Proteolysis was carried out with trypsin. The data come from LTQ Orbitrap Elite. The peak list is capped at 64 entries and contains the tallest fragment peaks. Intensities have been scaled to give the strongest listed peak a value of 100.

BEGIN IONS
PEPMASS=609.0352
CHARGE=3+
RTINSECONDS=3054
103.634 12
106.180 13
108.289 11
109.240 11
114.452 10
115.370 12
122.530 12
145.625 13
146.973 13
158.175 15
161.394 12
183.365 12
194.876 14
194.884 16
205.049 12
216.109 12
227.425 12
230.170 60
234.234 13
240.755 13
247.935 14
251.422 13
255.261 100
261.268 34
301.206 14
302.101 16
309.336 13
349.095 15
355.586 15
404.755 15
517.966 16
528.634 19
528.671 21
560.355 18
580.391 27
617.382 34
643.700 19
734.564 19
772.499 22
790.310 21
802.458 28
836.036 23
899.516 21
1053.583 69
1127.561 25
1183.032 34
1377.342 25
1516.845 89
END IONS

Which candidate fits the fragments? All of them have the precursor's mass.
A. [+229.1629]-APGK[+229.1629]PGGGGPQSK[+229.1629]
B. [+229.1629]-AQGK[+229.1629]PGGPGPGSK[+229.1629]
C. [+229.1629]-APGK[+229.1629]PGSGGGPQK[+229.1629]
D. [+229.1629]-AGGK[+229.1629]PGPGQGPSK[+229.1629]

D fits best. Matched b and y ions by option: 2 for A, 2 for B, 1 for C and 7 for D.

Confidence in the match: near certain
Peak labels: 230.17: tag ion | 301.21: b1+ | 560.36: y3+ | 617.38: y4+ | 772.50: b4+ | 802.46: y6+ | 899.52: y7+ | 1053.58: y9+